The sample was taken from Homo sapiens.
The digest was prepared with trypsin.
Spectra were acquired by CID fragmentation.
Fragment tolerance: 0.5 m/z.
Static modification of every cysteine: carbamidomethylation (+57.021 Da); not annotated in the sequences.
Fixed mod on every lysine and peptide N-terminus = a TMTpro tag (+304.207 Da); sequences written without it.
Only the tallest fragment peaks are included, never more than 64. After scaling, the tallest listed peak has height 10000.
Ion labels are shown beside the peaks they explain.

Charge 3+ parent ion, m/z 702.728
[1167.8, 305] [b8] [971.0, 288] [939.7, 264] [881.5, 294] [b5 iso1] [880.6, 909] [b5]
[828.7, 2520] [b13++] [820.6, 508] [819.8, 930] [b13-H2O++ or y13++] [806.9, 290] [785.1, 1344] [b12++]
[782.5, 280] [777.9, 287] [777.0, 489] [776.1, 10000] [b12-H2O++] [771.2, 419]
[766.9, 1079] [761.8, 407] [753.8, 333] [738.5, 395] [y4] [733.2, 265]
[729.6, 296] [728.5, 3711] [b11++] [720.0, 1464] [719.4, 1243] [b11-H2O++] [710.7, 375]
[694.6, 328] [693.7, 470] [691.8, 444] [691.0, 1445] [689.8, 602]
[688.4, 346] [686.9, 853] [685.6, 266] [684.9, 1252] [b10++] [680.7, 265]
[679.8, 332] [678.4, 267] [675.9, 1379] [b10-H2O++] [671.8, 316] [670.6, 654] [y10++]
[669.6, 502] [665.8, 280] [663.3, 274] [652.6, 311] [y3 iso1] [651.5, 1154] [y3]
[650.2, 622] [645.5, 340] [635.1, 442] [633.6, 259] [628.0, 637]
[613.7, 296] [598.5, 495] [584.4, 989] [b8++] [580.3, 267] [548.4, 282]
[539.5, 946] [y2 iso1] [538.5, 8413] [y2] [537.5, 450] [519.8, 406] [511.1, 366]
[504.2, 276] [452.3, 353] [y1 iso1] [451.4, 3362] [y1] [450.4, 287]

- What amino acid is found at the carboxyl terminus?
  The residue is lysine (K).

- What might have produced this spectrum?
  YIEGLSAESNSISK
Confidence: firm, 99%
Could also be: n/a

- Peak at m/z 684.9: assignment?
  The peak at m/z 684.9 is the ion b10++, which here means the first 10 residues (YIEGLSAESN), charge 2+.

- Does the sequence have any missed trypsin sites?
  Missed sites: 0.